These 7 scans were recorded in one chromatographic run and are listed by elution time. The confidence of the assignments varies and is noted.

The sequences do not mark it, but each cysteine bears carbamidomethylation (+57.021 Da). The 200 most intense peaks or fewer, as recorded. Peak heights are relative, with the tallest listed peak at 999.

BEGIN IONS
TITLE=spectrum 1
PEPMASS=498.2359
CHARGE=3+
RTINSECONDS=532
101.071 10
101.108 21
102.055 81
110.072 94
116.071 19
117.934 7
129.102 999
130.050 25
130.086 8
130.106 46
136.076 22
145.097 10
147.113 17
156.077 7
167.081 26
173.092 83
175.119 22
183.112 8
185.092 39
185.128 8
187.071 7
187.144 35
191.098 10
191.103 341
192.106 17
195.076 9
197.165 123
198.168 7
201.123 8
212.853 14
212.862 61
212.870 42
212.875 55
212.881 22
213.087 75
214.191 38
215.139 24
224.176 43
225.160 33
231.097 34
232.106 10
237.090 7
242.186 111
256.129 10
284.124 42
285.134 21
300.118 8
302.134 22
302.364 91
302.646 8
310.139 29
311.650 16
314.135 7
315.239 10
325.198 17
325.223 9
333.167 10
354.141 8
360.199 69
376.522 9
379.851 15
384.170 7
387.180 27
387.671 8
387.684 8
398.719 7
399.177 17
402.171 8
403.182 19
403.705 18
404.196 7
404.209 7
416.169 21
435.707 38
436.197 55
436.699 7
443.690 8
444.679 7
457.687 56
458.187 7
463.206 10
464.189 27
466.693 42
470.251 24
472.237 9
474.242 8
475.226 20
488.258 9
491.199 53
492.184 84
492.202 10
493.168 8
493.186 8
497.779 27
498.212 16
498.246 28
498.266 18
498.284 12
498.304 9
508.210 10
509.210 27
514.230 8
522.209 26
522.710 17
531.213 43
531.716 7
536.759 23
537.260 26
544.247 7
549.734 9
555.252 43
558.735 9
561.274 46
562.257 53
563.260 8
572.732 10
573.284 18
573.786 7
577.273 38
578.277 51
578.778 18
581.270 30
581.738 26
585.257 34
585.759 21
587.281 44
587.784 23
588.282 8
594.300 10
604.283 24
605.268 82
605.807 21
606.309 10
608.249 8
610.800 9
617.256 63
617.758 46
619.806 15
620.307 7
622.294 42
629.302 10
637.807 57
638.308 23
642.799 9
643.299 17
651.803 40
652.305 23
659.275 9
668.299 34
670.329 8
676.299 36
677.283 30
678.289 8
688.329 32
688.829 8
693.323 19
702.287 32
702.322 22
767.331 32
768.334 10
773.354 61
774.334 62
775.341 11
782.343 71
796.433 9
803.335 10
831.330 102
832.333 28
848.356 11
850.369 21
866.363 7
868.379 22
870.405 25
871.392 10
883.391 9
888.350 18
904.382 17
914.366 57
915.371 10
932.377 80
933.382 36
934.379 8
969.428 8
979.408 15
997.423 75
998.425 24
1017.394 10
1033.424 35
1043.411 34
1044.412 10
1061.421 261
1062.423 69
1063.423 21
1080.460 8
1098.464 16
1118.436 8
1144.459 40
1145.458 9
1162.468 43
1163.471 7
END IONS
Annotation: y1 +R 175.12; y3 +GQ 360.20; y4 +N 474.24; y5 +S 561.27; y6 +D 676.30; y7 +P 773.35; y7(2+) 387.18; y8 +P 870.41; y8(2+) 435.71; b4 509.21; b5 +L 622.29; b5(2+) 311.65; y5-NH3 544.25; y6-NH3 659.28; b3-H2O 354.14; b4-H2O 491.20; b4-NH3 492.18; b5-H2O 604.28; b5-NH3 605.27; b5-H2O(2+) 302.65; b6-NH3 702.32; a1 101.07; a5 594.30; Imm-E 102.06; Imm-H 110.07; y7(2+)+i 387.68; b4-H2O+i 492.20; b4-NH3+i 493.19
Candidate peptides: {"QENHLPPDSNGQR selected as M+1": 0.85}
Observed mass: 1491.686 Da (M+1 peak)

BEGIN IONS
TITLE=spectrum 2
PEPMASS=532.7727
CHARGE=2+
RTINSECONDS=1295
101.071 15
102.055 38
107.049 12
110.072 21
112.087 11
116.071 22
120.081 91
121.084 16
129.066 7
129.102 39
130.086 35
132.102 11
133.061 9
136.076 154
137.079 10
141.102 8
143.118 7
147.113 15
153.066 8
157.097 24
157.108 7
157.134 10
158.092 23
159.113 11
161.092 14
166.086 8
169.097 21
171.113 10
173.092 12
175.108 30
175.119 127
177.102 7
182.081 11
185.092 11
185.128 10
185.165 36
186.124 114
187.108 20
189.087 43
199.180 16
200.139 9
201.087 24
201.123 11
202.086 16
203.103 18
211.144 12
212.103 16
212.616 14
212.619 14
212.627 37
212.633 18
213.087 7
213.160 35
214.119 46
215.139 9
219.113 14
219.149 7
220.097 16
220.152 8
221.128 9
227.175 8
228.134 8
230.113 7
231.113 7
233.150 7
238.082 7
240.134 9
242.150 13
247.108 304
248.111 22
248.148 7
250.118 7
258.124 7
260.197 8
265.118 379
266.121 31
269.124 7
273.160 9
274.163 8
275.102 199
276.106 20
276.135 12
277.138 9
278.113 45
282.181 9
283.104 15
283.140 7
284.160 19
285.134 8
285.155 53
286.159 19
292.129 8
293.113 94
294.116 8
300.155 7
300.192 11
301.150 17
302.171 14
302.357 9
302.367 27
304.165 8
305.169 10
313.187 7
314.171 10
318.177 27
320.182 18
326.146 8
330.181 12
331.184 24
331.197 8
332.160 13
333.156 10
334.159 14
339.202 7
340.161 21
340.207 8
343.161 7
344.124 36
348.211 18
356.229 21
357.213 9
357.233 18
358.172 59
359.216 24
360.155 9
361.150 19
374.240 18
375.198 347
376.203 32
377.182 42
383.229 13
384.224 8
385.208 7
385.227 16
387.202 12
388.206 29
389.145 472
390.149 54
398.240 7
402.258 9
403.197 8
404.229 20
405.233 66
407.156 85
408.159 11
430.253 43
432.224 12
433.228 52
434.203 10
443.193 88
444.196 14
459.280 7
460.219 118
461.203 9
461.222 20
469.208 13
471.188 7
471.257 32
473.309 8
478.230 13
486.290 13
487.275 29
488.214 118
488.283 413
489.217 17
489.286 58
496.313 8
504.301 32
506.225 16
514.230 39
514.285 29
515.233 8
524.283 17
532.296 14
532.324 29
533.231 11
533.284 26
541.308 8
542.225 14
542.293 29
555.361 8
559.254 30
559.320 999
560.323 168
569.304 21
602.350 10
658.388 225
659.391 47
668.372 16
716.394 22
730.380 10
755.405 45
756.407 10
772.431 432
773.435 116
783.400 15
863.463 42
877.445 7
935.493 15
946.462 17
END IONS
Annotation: y1 +R 175.12; y2 +E[Methyl] 318.18; y3 +G 375.20; y4 +L 488.28; y5 +A 559.32; y6 +V 658.39; y7 +N 772.43; y8 +Y 935.49; b2 +EY 293.11; b3 +N 407.16; b4 +V 506.23; y1-H2O 157.11; y1-NH3 158.09; y2-NH3 301.15; y3-NH3 358.17; y4-NH3 471.26; y5-H2O 541.31; y5-NH3 542.29; y7-NH3 755.41; b2-H2O 275.10; b3-H2O 389.15; b4-H2O 488.21; b5-H2O 559.25; a1 102.06; a2 265.12; a4 478.23; internal-VA-CO 143.12; internal-AL-CO 157.13; internal-VA 171.11; internal-GE[Methyl]-CO 173.09; internal-AL 185.13; internal-NV-CO 186.12; internal-GE[Methyl] 201.09; internal-NV 214.12; internal-ALG 242.15; internal-YN-CO 250.12; internal-YN 278.11; internal-NVA 285.16; internal-LGE[Methyl] 314.17; internal-YNV 377.18; internal-ALGE[Methyl] 385.21; internal-NVAL 398.24; Imm-R-NH3 112.09; Imm-Y 136.08; Imm-Y+i 137.08; a2+i 266.12; b2-H2O+i 276.11; internal-NVA+i 286.16; b2+i 294.12; y3+i 376.20; b3-H2O+i 390.15; b3+i 408.16; b4-H2O+i 489.22; y4+i 489.29; y5+i 560.32; y6+i 659.39; y7-NH3+i 756.41; y7+i 773.44
Candidate peptides: {"EYNVALGE[Methyl]R": 0.90}
Observed mass: 1063.531 Da

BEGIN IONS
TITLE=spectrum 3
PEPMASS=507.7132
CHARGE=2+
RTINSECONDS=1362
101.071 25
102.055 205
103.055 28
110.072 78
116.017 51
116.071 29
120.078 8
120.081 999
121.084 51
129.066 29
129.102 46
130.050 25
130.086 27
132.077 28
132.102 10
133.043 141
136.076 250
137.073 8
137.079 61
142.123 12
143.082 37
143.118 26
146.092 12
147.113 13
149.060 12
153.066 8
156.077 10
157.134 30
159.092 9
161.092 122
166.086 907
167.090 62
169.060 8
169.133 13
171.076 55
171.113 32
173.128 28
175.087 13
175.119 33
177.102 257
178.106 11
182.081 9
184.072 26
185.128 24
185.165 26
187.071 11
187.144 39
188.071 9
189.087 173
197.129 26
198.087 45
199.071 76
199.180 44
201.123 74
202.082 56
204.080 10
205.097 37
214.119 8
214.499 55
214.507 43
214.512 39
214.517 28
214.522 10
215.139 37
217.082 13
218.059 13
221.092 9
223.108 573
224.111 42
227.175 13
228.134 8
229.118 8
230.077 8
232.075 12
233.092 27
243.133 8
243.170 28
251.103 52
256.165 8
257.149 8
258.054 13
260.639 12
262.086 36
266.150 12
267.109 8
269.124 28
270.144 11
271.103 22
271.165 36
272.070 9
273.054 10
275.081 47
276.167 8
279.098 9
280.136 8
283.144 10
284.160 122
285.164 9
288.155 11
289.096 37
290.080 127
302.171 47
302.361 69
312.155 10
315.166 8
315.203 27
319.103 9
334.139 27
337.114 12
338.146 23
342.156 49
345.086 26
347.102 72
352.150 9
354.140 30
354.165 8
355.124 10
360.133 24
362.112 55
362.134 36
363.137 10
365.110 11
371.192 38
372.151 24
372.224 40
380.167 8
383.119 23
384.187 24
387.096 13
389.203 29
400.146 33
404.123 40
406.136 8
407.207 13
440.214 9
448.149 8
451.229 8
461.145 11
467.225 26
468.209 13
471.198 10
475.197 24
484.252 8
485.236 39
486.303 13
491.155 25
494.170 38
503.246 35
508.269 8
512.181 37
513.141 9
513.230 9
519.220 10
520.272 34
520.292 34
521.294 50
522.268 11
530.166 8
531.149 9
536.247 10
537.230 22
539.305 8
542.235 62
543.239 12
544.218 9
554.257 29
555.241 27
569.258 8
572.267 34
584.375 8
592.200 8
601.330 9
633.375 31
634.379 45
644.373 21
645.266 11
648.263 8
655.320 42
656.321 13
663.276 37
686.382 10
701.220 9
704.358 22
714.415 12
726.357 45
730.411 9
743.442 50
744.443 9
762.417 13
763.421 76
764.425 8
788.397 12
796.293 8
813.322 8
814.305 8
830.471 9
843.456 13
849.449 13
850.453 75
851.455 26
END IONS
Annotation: y1 +F 166.09; y2 +G 223.11; y3 +E 352.15; y4 +C 512.18; b2 +TS 189.09; b3 +I 302.17; b4 +S 389.20; b5 +N 503.25; b6 +C 663.28; y2-H2O 205.10; y3-H2O 334.14; y4-H2O 494.17; b2-H2O 171.08; b3-H2O 284.16; b4-H2O 371.19; b5-H2O 485.24; b6-H2O 645.27; a2 161.09; internal-EG-H2O 169.06; internal-SI-CO 173.13; internal-SN-H2O 184.07; internal-EG 187.07; internal-SI 201.12; internal-SN 202.08; internal-CE-CO 262.09; internal-SIS-H2O 270.14; internal-CE-H2O 272.07; internal-NC 275.08; internal-SIS 288.16; internal-CE 290.08; internal-ISN 315.17; internal-CEG 347.10; internal-SNC 362.11; internal-NCE 404.12; internal-NCEG 461.15; internal-ISNC 475.20; internal-SNCE 491.16; Imm-E 102.06; Imm-F 120.08; Imm-C(cam) 133.04; Imm-F+i 121.08; y1+i 167.09; y2+i 224.11; b3-H2O+i 285.16
Candidate peptides: {"TSISNCEGF": 0.70, "TSLSNCEGF": 0.30}
Observed mass: 1013.412 Da

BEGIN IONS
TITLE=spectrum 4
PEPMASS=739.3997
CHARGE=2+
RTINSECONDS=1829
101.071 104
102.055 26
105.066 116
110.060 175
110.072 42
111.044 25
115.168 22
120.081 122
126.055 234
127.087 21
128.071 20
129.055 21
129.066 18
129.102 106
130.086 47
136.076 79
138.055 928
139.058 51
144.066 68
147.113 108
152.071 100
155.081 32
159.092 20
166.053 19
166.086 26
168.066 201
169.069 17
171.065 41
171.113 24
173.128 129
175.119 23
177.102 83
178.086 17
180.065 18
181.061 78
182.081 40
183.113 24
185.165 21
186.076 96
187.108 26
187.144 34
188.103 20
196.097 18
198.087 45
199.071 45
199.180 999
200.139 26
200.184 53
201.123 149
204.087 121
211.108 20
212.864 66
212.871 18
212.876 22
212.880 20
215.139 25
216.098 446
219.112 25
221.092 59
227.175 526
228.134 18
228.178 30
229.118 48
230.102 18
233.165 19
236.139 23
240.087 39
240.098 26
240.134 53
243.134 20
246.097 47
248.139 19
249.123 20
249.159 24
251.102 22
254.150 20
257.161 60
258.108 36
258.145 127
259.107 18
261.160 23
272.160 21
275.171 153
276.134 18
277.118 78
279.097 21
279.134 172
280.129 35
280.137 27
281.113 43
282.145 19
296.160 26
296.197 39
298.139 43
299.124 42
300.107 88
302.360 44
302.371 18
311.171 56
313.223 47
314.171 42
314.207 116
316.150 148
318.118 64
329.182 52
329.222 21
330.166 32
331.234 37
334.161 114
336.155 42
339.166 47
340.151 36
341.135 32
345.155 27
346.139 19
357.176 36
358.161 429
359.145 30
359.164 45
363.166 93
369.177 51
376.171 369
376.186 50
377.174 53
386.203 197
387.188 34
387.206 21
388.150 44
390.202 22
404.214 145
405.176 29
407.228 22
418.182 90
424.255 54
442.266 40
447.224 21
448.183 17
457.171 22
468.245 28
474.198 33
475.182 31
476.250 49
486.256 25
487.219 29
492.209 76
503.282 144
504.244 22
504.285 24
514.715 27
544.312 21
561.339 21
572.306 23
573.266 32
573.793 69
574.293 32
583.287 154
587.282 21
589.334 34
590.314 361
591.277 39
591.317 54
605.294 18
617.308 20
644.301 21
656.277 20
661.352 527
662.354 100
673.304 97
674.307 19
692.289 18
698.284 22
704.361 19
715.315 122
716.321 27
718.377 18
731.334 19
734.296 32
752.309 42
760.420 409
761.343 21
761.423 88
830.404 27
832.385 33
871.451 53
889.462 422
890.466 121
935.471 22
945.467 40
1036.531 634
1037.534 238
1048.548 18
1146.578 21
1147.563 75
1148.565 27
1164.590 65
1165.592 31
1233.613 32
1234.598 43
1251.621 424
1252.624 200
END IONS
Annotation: y1 +K 147.11; y2 +Q 275.17; y3 +E 404.21; y4 +V 503.28; y5 +S 590.31; y6 +A 661.35; y7 +V 760.42; y8 +E 889.46; y9 +F 1036.53; y10 +Q 1164.59; y11 +S 1251.62; b2 +LL 227.18; b3 +S 314.21; b4 +Q 442.27; b5 +F 589.33; b6 +E 718.38; y1-H2O 129.10; y1-NH3 130.09; y2-H2O 257.16; y2-NH3 258.15; y3-H2O 386.20; y3-NH3 387.19; y4-NH3 486.26; y10-H2O 1146.58; y10-NH3 1147.56; y10-H2O(2+) 573.79; y11-H2O 1233.61; y11-NH3 1234.60; y11-H2O(2+) 617.31; b3-H2O 296.20; b4-H2O 424.26; b5-NH3 572.31; b8-NH3 871.45; a2 199.18; a5 561.34; internal-VA 171.11; internal-LS-CO 173.13; internal-LS-H2O 183.11; internal-SV 187.11; internal-SQ-CO 188.10; internal-SQ-H2O 198.09; internal-LS 201.12; internal-EV-H2O 211.11; internal-SQ 216.10; internal-EV 229.12; internal-EQ-H2O 240.10; internal-QF-CO 248.14; internal-FE-CO 249.12; internal-EQ 258.11; internal-FE-H2O 259.11; internal-QF 276.13; internal-FE 277.12; internal-SVE-H2O 298.14; internal-LSQ-H2O 311.17; internal-SVE 316.15; internal-LSQ 329.18; internal-VEQ-H2O 339.17; internal-SQF-H2O 345.16; internal-VEQ 357.18; internal-SQF 363.17; internal-FEV 376.19; internal-QFE 405.18; internal-FEVA 447.22; internal-LSQF 476.25; internal-SQFE 492.21; internal-QFEV 504.24; Imm-Q 101.07; Imm-E 102.06; Imm-F 120.08; a2+i 200.18; b2+i 228.18; y3-H2O+i 387.21; y4+i 504.29; y10-H2O(2+)+i 574.29; y5+i 591.32; y6+i 662.35; y7+i 761.42; y8+i 890.47; y9+i 1037.53; y10-NH3+i 1148.57; y10+i 1165.59; y11+i 1252.62
Candidate peptides: {"LLSQFEVASVEQK": 0.99}
Observed mass: 1476.785 Da

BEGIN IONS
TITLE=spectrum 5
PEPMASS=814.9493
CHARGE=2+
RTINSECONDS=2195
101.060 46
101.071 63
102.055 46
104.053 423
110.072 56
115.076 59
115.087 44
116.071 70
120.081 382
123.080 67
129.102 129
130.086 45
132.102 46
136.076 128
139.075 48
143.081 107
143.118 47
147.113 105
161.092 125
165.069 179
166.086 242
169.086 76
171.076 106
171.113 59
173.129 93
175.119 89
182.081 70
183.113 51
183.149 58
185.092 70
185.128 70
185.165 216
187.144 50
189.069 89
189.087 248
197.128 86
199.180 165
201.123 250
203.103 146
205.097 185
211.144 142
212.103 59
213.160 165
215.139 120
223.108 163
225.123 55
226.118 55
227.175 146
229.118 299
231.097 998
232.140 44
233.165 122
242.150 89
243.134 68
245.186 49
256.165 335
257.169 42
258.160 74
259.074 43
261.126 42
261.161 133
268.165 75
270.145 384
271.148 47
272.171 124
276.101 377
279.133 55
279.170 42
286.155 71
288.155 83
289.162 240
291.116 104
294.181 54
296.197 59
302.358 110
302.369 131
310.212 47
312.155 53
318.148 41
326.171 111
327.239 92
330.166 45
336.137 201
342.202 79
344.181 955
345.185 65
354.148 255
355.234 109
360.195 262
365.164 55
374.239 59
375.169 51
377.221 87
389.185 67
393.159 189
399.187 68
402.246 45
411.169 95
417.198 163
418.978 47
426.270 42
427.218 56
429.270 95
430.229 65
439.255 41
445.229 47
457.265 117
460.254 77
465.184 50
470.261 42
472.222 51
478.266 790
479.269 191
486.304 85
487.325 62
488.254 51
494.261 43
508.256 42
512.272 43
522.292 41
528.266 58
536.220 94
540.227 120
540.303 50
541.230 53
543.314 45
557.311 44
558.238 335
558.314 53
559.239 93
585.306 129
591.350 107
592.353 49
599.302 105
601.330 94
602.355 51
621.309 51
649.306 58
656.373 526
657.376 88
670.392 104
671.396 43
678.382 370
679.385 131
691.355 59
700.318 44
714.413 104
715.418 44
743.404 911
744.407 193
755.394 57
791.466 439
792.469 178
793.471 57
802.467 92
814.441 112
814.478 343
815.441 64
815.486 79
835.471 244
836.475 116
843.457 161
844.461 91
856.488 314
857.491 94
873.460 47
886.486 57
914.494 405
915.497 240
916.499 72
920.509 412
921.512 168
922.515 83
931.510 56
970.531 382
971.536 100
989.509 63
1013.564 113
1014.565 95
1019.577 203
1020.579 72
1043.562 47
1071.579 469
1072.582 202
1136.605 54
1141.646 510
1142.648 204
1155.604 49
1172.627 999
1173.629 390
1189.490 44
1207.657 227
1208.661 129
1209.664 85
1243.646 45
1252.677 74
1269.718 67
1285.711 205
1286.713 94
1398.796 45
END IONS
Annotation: y1 +K 147.11; y3 +LN 374.24; y4 +L 487.33; y5 +D 602.36; y7 +TV 802.47; y8 +E 931.51; y10 +PL 1141.65; b2 +IV 213.16; b3 +M[Oxidation] 360.20; b4 +Q 488.25; b5 +P 585.31; y1-H2O 129.10; y1-NH3 130.09; y11-NH3 1252.68; b3-CH4SO 296.20; a2 185.17; a5 557.31; Imm-Q 101.07; Imm-E 102.06; Imm-M 104.05; y10+i 1142.65
Candidate peptides: {"IVM[Oxidation]QPLETVDLLNK": 0.80}
Observed mass: 1627.884 Da

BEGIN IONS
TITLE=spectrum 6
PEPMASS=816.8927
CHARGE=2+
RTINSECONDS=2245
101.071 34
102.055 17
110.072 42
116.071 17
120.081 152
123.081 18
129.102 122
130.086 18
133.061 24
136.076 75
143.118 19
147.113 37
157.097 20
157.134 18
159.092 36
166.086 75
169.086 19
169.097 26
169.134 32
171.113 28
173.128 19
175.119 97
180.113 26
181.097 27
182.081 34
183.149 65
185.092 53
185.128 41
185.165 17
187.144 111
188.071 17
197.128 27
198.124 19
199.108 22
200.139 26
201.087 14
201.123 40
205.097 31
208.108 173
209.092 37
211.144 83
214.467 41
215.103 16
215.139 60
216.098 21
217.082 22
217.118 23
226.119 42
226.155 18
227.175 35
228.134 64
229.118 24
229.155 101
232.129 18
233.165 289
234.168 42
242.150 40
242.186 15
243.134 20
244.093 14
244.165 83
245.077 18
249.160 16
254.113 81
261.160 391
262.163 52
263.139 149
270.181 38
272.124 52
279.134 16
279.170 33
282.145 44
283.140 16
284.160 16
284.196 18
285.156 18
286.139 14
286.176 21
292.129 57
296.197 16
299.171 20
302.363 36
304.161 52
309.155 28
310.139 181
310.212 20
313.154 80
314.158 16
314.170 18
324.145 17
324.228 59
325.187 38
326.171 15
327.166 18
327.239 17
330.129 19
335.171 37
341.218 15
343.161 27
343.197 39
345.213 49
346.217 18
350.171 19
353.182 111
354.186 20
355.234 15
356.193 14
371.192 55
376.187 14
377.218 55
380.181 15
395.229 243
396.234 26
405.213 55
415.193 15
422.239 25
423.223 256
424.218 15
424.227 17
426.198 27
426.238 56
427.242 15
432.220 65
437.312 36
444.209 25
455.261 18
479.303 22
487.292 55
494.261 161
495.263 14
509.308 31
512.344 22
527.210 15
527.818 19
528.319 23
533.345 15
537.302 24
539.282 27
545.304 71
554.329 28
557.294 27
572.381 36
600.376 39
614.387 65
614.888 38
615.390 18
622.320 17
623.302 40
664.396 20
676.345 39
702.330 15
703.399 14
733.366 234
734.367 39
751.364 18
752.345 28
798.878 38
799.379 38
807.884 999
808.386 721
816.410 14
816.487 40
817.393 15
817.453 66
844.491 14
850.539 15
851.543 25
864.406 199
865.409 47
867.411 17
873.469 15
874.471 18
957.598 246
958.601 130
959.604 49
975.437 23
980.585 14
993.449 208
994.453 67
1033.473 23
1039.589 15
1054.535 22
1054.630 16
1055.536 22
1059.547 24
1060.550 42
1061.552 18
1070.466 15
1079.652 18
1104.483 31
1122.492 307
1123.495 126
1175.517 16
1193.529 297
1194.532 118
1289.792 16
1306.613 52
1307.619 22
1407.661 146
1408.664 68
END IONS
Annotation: y1 +R 175.12; y2 +E 304.16; y3 +Q 432.22; y4 +L 545.30; y5 +M 676.35; y6 +G 733.37; y7 +M 864.41; y8 +E 993.45; y9 +E 1122.49; y10 +A 1193.53; y11 +L 1306.61; y12 +T 1407.66; b2 +QP 226.12; b3 +T 327.17; y3-NH3 415.19; y8-H2O 975.44; y9-H2O 1104.48; y10-H2O 1175.52; b2-H2O 208.11; b2-NH3 209.09; b3-H2O 309.16; b3-NH3 310.14; b4-H2O 422.24; b4-NH3 423.22; b5-NH3 494.26; b6-H2O 622.32; b6-NH3 623.30; b7-H2O 751.36; b7-NH3 752.35; b10-H2O 1070.47; a1 101.07; a2 198.12; a3 299.17; parent-H2O(2+) 807.88; internal-LA-CO 157.13; internal-PT-CO 171.11; internal-PT-H2O 181.10; internal-LA 185.13; internal-TL-CO 187.14; internal-TL-H2O 197.13; internal-PT 199.11; internal-AE 201.09; internal-TL 215.14; internal-LQ 242.15; internal-TLA 286.18; internal-LAE 314.17; internal-AEE 330.13; internal-LQE-H2O 353.18; internal-LQE 371.19; Imm-E 102.06; internal-LQE-H2O+i 354.19; b4-NH3+i 424.23; b5-NH3+i 495.26; y6+i 734.37; parent-H2O(2+)+i 808.39; y7+i 865.41; y8+i 994.45; y9+i 1123.50; y10+i 1194.53; y11+i 1307.62; y12+i 1408.66
Candidate peptides: {"QPTLAEEMGMLQER": 0.99}
Observed mass: 1631.771 Da

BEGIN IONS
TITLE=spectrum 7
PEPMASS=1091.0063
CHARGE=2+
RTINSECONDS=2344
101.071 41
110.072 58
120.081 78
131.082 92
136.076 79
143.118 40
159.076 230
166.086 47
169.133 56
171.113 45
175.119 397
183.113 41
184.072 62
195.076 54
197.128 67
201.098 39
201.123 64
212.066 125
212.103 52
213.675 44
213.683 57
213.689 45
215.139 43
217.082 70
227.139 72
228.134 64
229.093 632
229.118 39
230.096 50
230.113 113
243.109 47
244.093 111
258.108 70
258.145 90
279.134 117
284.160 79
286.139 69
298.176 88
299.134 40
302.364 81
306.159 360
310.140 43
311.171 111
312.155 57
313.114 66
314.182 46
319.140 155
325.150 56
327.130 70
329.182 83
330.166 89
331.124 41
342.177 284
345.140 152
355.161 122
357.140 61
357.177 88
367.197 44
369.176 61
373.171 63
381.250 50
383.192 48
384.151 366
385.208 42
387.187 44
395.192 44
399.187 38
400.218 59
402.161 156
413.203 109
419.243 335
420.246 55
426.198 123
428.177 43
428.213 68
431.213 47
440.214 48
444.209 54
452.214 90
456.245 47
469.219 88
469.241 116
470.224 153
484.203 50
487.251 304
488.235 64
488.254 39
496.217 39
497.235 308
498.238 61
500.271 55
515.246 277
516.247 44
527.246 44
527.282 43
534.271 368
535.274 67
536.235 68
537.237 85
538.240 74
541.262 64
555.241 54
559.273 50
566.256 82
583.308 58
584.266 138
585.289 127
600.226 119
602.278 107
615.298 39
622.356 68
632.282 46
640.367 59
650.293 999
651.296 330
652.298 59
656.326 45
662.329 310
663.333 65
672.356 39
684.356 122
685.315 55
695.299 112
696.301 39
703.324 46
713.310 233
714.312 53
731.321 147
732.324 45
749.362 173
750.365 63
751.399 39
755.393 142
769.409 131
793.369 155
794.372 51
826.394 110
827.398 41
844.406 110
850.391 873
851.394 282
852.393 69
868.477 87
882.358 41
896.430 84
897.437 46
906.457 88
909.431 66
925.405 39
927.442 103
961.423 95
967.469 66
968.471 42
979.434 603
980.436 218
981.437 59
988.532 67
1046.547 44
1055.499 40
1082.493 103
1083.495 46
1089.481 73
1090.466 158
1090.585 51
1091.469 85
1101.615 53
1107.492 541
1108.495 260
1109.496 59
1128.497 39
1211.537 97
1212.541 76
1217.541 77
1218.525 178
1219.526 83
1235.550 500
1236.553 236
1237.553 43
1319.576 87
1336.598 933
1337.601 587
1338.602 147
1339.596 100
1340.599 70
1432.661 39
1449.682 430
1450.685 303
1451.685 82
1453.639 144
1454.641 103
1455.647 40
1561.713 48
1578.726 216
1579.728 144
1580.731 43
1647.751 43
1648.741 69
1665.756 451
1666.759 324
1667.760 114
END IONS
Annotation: y1 +R 175.12; y2 +M 306.16; y3 +I 419.24; y4 +D 534.27; y5 +Q 662.33; y6 +M 793.37; y7 +G 850.39; y8 +E 979.43; y9 +Q 1107.49; y10 +Q 1235.55; y11 +T 1336.60; y12 +L 1449.68; y13 +E 1578.73; y14 +S 1665.76; b2 +SA 159.08; b3 +A 230.11; b4 +D 345.14; b5 +G 402.16; b6 +L 515.25; b7 +S 602.28; b8 +E 731.32; b9 +L 844.41; y8-H2O 961.42; y10-H2O 1217.54; y10-NH3 1218.53; y11-NH3 1319.58; y12-NH3 1432.66; y14-H2O 1647.75; y14-NH3 1648.74; y16-H2O(2+) 909.43; b3-H2O 212.10; b4-H2O 327.13; b5-H2O 384.15; b6-H2O 497.24; b7-H2O 584.27; b8-H2O 713.31; b9-H2O 826.39; b10-H2O 927.44; b11-H2O 1055.50; a2 131.08; a6 487.25; a8 703.32; internal-GL-CO 143.12; internal-GL 171.11; internal-LS-H2O 183.11; internal-LT-H2O 197.13; internal-LS 201.12; internal-LT 215.14; internal-SE 217.08; internal-DI 229.12; internal-QD 244.09; internal-QE 258.11; internal-GLS 258.15; internal-DGL 286.14; internal-LSE-H2O 312.16; internal-LSE 330.17; internal-QDI 357.18; internal-DGLS 373.17; internal-GLSE 387.19; internal-SELT 431.21; Imm-Q 101.07; y3+i 420.25; a6+i 488.25; b6-H2O+i 498.24; b6+i 516.25; y4+i 535.27; y5+i 663.33; b8-H2O+i 714.31; b8+i 732.32; y6+i 794.37; b9-H2O+i 827.40; y7+i 851.39; y7+2i 852.39; y8+i 980.44; y8+2i 981.44; y9+i 1108.50; y9+2i 1109.50; y10-NH3+i 1219.53; y10+i 1236.55; y10+2i 1237.55; y11+i 1337.60; y11+2i 1338.60; y11+3i 1339.60; y12+i 1450.69; y12+2i 1451.69; y13+i 1579.73; y13+2i 1580.73; y14+i 1666.76; y14+2i 1667.76
Candidate peptides: {"SAADGLSELTQQEGMQDIMR selected as M+1": 0.99}
Observed mass: 2179.998 Da (M+1 peak)

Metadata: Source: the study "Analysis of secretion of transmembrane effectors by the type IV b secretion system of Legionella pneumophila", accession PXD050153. Sample from Legionella pneumophila. Proteins were digested with trypsin. MS2 spectra: HCD, acquired on Q Exactive.